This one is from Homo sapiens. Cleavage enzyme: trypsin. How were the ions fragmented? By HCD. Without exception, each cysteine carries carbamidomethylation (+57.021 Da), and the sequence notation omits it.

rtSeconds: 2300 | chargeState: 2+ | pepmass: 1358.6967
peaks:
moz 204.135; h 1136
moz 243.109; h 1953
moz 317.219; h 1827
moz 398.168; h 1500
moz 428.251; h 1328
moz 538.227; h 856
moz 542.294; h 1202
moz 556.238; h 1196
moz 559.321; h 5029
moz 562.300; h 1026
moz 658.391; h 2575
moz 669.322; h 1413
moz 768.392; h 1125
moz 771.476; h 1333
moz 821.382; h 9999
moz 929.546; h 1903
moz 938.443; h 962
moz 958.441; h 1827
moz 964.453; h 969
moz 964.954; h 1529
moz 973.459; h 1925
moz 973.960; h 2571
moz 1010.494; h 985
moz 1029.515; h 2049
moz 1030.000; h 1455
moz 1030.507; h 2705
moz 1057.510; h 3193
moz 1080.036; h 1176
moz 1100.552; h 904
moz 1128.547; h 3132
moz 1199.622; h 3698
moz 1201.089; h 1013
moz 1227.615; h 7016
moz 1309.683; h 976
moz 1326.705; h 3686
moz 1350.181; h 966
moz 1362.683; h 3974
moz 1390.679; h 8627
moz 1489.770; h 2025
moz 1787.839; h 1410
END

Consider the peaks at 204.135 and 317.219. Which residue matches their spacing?
A residue mass of 113.084, that of leucine or isoleucine (L/I), matches the observed gap of 113.084.

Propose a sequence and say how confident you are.
- IRYESGDHVAVYPANDSALVNQLGK (almost certain, 99%)

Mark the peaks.
821.382 (b(7)+), 1390.679 (b(12)+), 1227.615 (b(11)+), 559.321 (y(5)+), 1362.683 (a(12)+), 1199.622 (a(11)+), 1326.705 (y(13)+), 1057.510 (b(9)+), 1128.547 (b(10)+), 1030.507 (b(19)++ iso1), 658.391 (y(6)+), 973.960 (b(18)++ iso1), 1029.515 (a(9)+), 1489.770 (y(14)+), 243.109 (internal NQ), 973.459 (b(18)++), 929.546 (y(9)+), 317.219 (y(3)+), 958.441 (b(8)+), 964.954 (b(18)-NH3++), 398.168 (internal PAND), 1030.000 (b(19)++), 1787.839 (b(16)+), 771.476 (y(7)+), 428.251 (y(4)-NH3+), 542.294 (y(5)-NH3+), 556.238 (internal PANDSA), 204.135 (y(2)+), 562.300 (b(4)+), 1309.683 (y(13)-NH3+), 964.453 (b(18)-H2O++), 1350.181 (precursor-NH3++), 1100.552 (a(10)+)

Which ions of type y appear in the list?
y2, y3, y5, y6, y7, y9, y13 and y14.